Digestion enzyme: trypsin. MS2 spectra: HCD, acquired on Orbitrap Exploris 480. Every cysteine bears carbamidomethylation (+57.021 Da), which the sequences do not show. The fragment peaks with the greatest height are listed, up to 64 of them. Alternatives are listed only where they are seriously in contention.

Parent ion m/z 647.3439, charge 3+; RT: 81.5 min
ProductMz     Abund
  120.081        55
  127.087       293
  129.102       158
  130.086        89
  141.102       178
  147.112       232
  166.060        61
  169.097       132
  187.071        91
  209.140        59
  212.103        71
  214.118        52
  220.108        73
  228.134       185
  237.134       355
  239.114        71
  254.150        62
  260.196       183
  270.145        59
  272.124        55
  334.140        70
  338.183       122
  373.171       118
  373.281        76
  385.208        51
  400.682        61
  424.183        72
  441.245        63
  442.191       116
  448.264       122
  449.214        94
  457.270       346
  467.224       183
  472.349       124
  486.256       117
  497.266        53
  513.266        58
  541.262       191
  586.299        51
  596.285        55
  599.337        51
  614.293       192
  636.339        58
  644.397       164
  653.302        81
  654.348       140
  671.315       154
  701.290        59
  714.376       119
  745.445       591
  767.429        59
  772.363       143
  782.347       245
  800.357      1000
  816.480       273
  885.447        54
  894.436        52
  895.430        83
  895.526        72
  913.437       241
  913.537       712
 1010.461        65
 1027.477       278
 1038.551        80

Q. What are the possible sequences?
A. VHTEFGEINPATGDVIIK
Probability correct: 0.99
Could also be: none

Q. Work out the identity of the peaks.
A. 120.08 = Imm-F | 129.10 = y1-H2O | 130.09 = y1-NH3 | 141.10 = int. PA-CO | 147.11 = y1 | 169.10 = int. PA | 187.07 = int. GE | 209.14 = a2 | 212.10 = int. NP | 228.13 = int. IN | 237.13 = b2 | 239.11 = int. HT | 260.20 = y2 | 270.15 = int. PAT | 272.12 = int. GDV | 334.14 = int. EFG | 338.18 = b3 | 373.17 = int. TGDV | 373.28 = y3 | 385.21 = int. GDVI | 400.68 = b7^2 | 442.19 = int. PATGD | 448.26 = y9-H2O^2 | 449.21 = b4-H2O | 457.27 = y9^2 | 467.22 = b4 | 472.35 = y4 | 541.26 = int. PATGDV | 586.30 = a5 | 596.29 = b5-H2O | 614.29 = b5 | 644.40 = y6 | 653.30 = b6-H2O | 671.32 = b6 | 745.45 = y7 | 772.36 = a7 | 782.35 = b7-H2O | 800.36 = b7 | 816.48 = y8 | 885.45 = a8 | 895.43 = b8-H2O | 895.53 = y9-H2O | 913.44 = b8 | 913.54 = y9 | 1010.46 = b9-NH3 | 1027.48 = b9

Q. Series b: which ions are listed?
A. b2, b3, b4, b5, b6, b7, b8 and b9.